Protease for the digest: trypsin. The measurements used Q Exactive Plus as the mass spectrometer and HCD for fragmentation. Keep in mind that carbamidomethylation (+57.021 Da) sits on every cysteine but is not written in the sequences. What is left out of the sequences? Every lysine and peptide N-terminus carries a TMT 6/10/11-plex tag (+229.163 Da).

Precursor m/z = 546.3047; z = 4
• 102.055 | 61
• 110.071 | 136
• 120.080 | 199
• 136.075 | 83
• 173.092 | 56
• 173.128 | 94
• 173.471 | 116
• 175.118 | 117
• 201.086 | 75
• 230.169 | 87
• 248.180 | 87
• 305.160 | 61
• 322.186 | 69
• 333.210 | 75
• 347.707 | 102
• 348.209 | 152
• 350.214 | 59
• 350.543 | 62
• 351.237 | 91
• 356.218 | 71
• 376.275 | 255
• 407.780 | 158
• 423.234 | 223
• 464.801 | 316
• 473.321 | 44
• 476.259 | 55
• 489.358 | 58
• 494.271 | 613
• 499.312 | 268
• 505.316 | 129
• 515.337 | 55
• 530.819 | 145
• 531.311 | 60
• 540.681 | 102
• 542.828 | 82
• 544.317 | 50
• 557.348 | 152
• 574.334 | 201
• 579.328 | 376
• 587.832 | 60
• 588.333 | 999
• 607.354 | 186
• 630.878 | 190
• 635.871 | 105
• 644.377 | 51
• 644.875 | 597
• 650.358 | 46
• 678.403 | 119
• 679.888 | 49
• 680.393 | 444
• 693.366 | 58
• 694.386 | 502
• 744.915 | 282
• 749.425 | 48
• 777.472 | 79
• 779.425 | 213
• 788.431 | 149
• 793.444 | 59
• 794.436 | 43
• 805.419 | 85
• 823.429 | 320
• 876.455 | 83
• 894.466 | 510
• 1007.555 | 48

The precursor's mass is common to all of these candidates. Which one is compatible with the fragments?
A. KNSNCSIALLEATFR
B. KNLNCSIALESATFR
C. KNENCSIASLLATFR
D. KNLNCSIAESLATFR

The answer is D. Ion matches (b and y): 5 for A, 13 for B, 7 for C and 17 for D.

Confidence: confident, 99%
Peak assignments: 102.055 is Imm-E | 120.080 is Imm-F | 173.092 is internal AT | 175.118 is y1+ | 201.086 is internal AE | 230.169 is intact tag | 305.160 is y2-NH3+ | 322.186 is y2+ | 351.237 is b2++ | 407.780 is b3++ | 423.234 is y3+ | 464.801 is b4++ | 476.259 is y4-H2O+ | 494.271 is y4+ | 579.328 is b6-H2O++ | 588.333 is b6++ | 607.354 is y5+ | 635.871 is b7-H2O++ | 644.875 is b7++ | 680.393 is b8++ | 694.386 is y6+ | 744.915 is b9++ | 779.425 is b10-H2O++ | 788.431 is b10++ | 805.419 is y7-H2O+ | 823.429 is y7+ | 876.455 is y8-H2O+ | 894.466 is y8+ | 1007.555 is y9+